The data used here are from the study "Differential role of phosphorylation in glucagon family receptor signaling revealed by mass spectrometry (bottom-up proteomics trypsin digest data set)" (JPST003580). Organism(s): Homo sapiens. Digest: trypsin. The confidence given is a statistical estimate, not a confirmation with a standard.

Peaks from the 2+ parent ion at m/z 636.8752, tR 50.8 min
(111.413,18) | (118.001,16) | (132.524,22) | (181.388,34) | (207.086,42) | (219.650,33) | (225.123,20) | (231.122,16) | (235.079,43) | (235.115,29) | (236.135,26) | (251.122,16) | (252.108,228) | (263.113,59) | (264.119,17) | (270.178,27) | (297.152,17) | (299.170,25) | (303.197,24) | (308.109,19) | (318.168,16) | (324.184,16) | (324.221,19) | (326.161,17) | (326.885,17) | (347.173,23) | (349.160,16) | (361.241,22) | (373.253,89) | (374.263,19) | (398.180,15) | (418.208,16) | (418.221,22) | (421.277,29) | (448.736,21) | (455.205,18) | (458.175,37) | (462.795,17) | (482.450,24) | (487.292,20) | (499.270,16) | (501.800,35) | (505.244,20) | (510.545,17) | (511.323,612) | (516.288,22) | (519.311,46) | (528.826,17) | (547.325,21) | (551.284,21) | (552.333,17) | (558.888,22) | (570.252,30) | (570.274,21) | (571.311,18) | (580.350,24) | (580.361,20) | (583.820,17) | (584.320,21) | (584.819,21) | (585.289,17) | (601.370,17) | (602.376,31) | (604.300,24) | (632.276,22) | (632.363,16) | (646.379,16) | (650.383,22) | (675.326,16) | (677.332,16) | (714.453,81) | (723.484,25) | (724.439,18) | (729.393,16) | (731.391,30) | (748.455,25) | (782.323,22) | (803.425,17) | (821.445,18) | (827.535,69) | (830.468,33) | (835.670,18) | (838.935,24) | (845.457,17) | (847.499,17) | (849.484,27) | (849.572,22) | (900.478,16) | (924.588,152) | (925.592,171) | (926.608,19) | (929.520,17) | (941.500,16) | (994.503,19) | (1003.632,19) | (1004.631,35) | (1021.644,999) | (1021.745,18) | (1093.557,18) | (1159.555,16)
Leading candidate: GH[Carbamidomethyl]PPLLLDVVR (35%); alternatively [Carbamidomethyl]-GHPPLLLDVVR (35%)
The peaks do not settle the modification site.
Identified fragments under the best match:
ion	m/z
b2	252.108
b3	349.160
y3	373.253
y8++	462.795
y9++	511.323
y5	601.370
y6	714.453
y7	827.535
b8	900.478
y8	924.588
y8 13C	925.592
y9-H2O	1003.632
y9-NH3	1004.631
y9	1021.644